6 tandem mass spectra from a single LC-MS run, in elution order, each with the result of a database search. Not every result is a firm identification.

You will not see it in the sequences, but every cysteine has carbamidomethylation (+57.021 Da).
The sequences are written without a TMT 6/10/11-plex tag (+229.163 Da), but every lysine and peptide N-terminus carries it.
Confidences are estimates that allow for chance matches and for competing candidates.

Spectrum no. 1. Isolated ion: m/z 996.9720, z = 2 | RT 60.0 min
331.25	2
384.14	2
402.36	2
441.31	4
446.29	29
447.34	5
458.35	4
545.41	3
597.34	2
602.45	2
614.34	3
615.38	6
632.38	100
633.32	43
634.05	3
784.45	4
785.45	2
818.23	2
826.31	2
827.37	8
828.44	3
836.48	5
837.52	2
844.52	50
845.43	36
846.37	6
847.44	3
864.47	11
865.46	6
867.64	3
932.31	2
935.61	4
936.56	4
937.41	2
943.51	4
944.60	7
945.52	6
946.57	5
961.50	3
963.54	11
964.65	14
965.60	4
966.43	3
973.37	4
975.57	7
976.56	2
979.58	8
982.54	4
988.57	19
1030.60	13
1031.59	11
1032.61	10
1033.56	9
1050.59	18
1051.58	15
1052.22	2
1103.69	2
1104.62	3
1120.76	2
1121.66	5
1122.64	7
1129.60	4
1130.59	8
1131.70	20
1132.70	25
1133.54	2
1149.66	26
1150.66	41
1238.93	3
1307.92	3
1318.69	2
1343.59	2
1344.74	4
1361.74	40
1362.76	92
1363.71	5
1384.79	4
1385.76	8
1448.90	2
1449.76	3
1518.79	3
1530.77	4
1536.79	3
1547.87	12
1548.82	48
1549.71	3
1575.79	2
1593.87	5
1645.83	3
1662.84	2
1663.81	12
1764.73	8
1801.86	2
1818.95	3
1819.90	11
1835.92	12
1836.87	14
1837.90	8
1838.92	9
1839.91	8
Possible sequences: {"TDYN(-nh3)ASVSVPDSSGPER": 0.70}
Assigned peaks: 331.25: b1; 441.31: y4-17; 446.29: b2; 447.34: b2 isotope; 458.35: y4; 545.41: y5; 614.34: y6-18; 615.38: y6-17; 632.38: y6; 633.32: y6 isotope; 827.37: y8-17; 828.44: y8-17 isotope; 836.48: a6; 844.52: y8; 864.47: b6; 865.46: b6 isotope; 935.61: a7; 943.51: y9; 963.54: b7; 1030.60: y10; 1050.59: b8; 1121.66: a9; 1129.60: y11; 1131.70: b9-18; 1132.70: b9-17; 1133.54: b9-17 isotope; 1149.66: b9; 1344.74: b11-17; 1361.74: b11; 1384.79: y14; 1448.90: b12; 1518.79: b13-17; 1530.77: y15-17; 1547.87: y15; 1575.79: b14-17; 1645.83: y16-17; 1662.84: y16; 1801.86: b16-17; 1818.95: b16

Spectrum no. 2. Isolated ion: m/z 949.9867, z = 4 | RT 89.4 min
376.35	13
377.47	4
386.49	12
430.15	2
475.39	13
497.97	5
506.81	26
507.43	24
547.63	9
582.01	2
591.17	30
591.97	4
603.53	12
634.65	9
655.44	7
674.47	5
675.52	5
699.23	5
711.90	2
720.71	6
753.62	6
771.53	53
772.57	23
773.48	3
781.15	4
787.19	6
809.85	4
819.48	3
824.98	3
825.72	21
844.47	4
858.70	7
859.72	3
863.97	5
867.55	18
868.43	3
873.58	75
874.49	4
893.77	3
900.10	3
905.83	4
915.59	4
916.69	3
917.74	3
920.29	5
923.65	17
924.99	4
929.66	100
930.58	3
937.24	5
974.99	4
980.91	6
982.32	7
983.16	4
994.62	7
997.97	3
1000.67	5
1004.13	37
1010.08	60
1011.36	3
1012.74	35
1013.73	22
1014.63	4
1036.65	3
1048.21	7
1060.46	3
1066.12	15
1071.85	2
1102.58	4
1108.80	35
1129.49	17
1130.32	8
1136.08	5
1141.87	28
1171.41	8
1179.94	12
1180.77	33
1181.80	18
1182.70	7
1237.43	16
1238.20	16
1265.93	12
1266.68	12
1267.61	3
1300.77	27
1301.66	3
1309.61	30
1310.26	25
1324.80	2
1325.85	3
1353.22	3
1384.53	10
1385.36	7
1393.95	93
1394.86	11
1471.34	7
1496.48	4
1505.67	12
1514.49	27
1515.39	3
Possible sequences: {"SRPEAVSHPLN(deam)TVTEDMYTNGSPAPGSPAQVK": 0.40}
Assigned peaks: 376.35: y1; 377.47: y1 isotope; 475.39: y2; 506.81: y8^2+; 547.63: b8^2+; 591.17: y10^2+; 603.53: y3; 634.65: y11^2+; 674.47: y4; 771.53: y5; 772.57: y5 isotope; 858.70: y6; 859.72: y6 isotope; 873.58: b22^3+; 915.59: y7; 994.62: y8-18; 1010.08: y27^3+; 1012.74: y8; 1013.73: y8 isotope; 1048.21: b17^2+; 1129.49: b18^2+; 1171.41: b19-18^2+; 1180.77: y10; 1181.80: y10 isotope; 1237.43: b20^2+; 1265.93: b21^2+; 1309.61: b22^2+; 1324.80: y12; 1514.49: y27^2+

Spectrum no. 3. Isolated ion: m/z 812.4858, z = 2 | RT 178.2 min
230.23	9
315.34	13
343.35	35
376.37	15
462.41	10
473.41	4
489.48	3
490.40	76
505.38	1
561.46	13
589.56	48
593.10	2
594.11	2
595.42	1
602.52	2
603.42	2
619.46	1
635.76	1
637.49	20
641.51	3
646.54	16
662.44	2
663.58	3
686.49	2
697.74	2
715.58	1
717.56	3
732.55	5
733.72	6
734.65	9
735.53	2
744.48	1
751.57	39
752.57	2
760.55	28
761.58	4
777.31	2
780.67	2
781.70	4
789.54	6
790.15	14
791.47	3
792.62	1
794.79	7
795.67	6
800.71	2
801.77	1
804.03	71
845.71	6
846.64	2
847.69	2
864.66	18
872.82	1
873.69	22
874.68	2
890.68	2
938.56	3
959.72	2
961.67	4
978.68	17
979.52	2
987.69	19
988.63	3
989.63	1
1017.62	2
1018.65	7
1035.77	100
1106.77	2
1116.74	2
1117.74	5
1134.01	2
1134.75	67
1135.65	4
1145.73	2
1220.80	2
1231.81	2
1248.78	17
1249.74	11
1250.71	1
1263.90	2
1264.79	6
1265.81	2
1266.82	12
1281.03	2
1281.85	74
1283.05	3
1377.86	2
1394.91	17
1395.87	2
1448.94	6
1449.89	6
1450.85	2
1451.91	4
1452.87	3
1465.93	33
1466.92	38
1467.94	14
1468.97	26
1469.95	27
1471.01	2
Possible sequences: {"LFVGNLNFNK": 0.99}
Calculated monoisotopic mass: 1622.9550 Da; Cleavages seen: 8 of 9; Residues the ladder does not order: F8-N9
Assigned peaks: 315.34: a1; 343.35: b1; 376.37: y1; 462.41: a2; 490.40: y2 or b2; 561.46: a3; 589.56: b3; 637.49: y3; 641.51: y9^2+; 646.54: b4; 732.55: a5; 751.57: y4; 752.57: y4 isotope; 760.55: b5; 761.58: b5 isotope; 845.71: a6; 864.66: y5; 873.69: b6; 874.68: b6 isotope; 961.67: y6-17; 978.68: y6; 979.52: y6 isotope; 987.69: b7; 988.63: b7 isotope; 1017.62: y7-18; 1018.65: y7-17; 1035.77: y7; 1106.77: a8; 1134.75: y8; 1135.65: y8 isotope; 1248.78: b9; 1249.74: b9 isotope; 1264.79: y9-17; 1265.81: y9-17 isotope; 1281.85: y9; 1283.05: y9 isotope

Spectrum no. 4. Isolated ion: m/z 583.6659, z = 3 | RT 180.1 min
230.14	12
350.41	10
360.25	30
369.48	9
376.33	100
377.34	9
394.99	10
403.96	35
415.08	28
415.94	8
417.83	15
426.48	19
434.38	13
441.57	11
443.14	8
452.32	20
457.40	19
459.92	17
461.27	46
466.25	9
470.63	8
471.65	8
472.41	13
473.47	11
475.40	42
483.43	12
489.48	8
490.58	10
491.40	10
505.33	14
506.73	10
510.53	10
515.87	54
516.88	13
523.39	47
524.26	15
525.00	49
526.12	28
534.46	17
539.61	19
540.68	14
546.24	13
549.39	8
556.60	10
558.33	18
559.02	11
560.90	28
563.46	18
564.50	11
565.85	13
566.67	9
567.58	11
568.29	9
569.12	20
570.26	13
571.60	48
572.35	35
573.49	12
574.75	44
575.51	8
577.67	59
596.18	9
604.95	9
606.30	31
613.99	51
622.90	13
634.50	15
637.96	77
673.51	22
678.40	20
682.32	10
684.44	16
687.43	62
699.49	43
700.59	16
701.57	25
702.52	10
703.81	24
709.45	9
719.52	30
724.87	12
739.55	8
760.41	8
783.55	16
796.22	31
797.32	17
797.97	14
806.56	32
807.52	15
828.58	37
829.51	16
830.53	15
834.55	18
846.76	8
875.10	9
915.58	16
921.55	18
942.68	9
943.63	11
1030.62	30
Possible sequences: {"LNELESDLT(-h2o)FK": 0.90}
Calculated monoisotopic mass: 1747.9762 Da; Cleavages seen: 8 of 10; Residues the ladder does not order: L1-N2, E3-L4
Assigned peaks: 360.25: y4^2+; 376.33: y1; 377.34: y1 isotope; 415.08: b5^2+; 417.83: y5^2+; 457.40: b2; 461.27: y6^2+; 505.33: y2-18; 515.87: b7^2+; 523.39: y2; 524.26: y2 isotope; 577.67: precursor-18^3+; 606.30: y3; 613.99: b9^2+; 687.43: b10^2+; 699.49: b4; 700.59: b4 isotope; 719.52: y4; 828.58: b5; 829.51: b5 isotope; 834.55: y5; 915.58: b6; 921.55: y6; 1030.62: b7

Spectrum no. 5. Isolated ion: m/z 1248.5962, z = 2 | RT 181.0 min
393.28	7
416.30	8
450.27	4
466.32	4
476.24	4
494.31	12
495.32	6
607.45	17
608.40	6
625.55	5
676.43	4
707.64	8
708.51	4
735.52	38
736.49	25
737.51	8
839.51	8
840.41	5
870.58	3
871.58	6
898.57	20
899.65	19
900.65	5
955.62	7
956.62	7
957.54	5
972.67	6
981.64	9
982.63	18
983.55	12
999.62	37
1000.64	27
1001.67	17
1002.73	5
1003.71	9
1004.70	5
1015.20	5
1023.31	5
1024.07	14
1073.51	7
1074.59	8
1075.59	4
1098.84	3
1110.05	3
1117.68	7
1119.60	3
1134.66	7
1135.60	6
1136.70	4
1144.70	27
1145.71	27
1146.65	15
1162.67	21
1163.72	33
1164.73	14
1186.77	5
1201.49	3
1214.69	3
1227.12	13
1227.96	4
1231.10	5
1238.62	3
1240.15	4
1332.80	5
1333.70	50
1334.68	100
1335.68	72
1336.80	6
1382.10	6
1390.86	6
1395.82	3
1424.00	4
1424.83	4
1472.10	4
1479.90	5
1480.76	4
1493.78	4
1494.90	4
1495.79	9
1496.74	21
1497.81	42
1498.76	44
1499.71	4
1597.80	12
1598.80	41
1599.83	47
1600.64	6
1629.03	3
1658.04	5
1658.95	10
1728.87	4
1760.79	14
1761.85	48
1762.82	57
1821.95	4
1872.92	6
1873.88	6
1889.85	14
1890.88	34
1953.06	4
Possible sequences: {"YTLQYTYPYAYYMESGPR selected as M+1": 0.95}
Calculated monoisotopic mass: 2494.1718 Da; Cleavages seen: 12 of 17; Residues the ladder does not order: P8-Y9, M13-E14, S15-R18
Assigned peaks: 393.28: b1; 416.30: y4; 466.32: a2; 494.31: b2; 607.45: b3; 608.40: b3 isotope; 676.43: y6; 707.64: a4; 735.52: b4; 839.51: y7; 840.41: y7 isotope; 870.58: a5; 898.57: b5; 981.64: b6-18; 982.63: b6-17; 983.55: b6-17 isotope; 999.62: b6; 1000.64: b6 isotope; 1073.51: y9; 1134.66: a7; 1144.70: b7-18; 1162.67: b7; 1333.70: y11; 1493.78: b10; 1496.74: y12; 1597.80: y13; 1760.79: y14

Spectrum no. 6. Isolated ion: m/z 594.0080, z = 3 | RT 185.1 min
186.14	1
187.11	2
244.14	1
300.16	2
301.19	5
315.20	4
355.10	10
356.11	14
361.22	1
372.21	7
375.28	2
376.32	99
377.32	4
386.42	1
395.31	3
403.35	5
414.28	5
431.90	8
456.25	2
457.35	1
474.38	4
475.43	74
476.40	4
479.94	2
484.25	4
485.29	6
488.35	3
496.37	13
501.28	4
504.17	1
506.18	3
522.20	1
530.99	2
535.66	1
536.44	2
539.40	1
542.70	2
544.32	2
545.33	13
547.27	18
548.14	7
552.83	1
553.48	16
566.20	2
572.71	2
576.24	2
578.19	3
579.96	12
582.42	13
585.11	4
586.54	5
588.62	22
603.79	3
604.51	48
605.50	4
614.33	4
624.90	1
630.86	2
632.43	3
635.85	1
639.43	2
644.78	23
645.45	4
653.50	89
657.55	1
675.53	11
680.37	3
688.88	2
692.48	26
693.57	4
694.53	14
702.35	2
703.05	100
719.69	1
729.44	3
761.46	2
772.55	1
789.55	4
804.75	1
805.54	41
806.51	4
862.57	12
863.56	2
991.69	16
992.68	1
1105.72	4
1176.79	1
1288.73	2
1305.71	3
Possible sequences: {"MLAFLGENAEVK": 0.99}
Calculated monoisotopic mass: 1779.0006 Da; Cleavages seen: 9 of 11; Residues the ladder does not order: M1-L2, A3-F4
Assigned peaks: 376.32: y1; 377.32: y1 isotope; 395.31: y5^2+; 431.90: b6^2+; 474.38: b2; 475.43: y2; 476.40: y2 isotope; 488.35: y7^2+; 496.37: b7^2+; 553.48: b8^2+; 579.96: b9-18^2+; 586.54: y3-18; 604.51: y3; 605.50: y3 isotope; 653.50: b10^2+; 675.53: y4; 692.48: b4; 693.57: b4 isotope; 703.05: b11^2+; 789.55: y5; 805.54: b5; 806.51: b5 isotope; 862.57: b6; 863.56: b6 isotope; 991.69: b7; 992.68: b7 isotope; 1105.72: b8; 1305.71: b10

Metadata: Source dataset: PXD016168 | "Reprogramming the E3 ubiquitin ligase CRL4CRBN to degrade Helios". This sample is of Homo sapiens origin. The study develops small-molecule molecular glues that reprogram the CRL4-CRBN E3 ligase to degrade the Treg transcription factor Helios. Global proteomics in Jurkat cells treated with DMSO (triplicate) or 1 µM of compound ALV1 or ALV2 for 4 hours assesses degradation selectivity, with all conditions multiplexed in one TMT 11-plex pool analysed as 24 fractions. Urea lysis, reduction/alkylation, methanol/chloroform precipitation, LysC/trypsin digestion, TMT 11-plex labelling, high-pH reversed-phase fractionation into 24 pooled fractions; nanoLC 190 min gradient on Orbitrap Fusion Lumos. Recorded for this sample: run type: fraction series; strain: Jurkat; material: cells; health: T-cell acute lymphoblastic leukemia cell line; time: 4 hours; tmt channels: vehicle (DMSO) x3, ALV1 1 µM, ALV2 1 µM; fraction: 18. Protease for the digest: trypsin. How were the spectra acquired? On Orbitrap Fusion Lumos, using CID. The fragment scans are low resolution (about ±0.5 m/z).